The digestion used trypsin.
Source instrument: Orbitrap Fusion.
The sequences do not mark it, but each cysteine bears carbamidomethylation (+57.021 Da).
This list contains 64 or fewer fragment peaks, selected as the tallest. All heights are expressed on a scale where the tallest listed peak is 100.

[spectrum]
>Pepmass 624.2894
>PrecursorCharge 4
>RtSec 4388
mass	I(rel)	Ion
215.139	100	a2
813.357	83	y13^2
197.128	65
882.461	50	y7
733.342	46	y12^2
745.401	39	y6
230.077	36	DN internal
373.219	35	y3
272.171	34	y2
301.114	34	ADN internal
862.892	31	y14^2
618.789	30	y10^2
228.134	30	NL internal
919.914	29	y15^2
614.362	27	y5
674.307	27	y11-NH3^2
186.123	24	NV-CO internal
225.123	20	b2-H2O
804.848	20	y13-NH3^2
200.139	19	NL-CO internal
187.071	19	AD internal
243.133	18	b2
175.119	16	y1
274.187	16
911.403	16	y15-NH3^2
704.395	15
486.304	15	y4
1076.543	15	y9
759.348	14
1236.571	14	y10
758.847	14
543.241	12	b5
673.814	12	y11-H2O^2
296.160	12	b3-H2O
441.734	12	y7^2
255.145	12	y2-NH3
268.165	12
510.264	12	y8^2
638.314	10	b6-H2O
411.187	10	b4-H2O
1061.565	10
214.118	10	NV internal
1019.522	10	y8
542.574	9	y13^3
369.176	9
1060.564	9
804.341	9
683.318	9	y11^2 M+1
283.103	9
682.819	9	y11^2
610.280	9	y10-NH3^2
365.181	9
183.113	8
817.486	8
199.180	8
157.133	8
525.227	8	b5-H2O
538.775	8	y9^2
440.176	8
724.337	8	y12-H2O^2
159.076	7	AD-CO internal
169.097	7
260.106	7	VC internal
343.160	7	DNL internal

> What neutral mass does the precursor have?
2493.128 Da, which is the difference m/z − 1.00728 multiplied by 4.

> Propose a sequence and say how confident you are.
ELADNLNVCTQCGHHMQITPR (99%)

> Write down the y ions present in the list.
y1, y2, y3, y4, y5, y6, y7, y8, y9, y10, y11, y12, y13, y14 and y15.

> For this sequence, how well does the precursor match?
We calculate m/z 624.2901, so the error is -1.1 ppm.

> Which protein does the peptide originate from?
Acetyl-coenzyme A carboxylase carboxyl transferase subunit beta (accD, Q5LLV4, Ruegeria pomeroyi), residues 40 to 60.